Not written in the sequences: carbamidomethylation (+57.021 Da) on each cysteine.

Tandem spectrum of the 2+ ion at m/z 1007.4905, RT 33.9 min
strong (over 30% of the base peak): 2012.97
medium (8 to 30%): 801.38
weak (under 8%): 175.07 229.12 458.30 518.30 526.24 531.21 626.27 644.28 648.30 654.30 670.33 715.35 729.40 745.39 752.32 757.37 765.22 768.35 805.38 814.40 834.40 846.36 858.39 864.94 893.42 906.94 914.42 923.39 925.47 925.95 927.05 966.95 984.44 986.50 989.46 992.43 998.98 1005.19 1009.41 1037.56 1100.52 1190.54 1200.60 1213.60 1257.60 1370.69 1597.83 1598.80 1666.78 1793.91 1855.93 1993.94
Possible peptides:
- SAEEGGLLGSQAIFQSYEK - very high
Mass error: -1.3 ppm; Bonds covered: 10 of 18; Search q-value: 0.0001; Protein match: Peptide hydrolase (PDIGIT_LOCUS10256, A0A9W4UIE8); Taxon: Periconia digitata; Neutral mass: 2012.966 Da; Specificity: one end was not made by the enzyme
Assigned peaks:
mz,ion
801.38,y6
654.30,y5
757.37,b8
644.28,b7
526.24,y4
1257.60,y11
998.98,prec-17^2+
1855.93,y17
1100.52,b12
1370.69,y12
1213.60,b13
1597.83,y15
626.27,b7-18
1200.60,y10
531.21,b6
814.40,b9

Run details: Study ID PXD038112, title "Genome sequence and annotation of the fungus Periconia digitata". The sample originates from Periconia digitata. The protease used was trypsin. MS instrument: timsTOF Pro.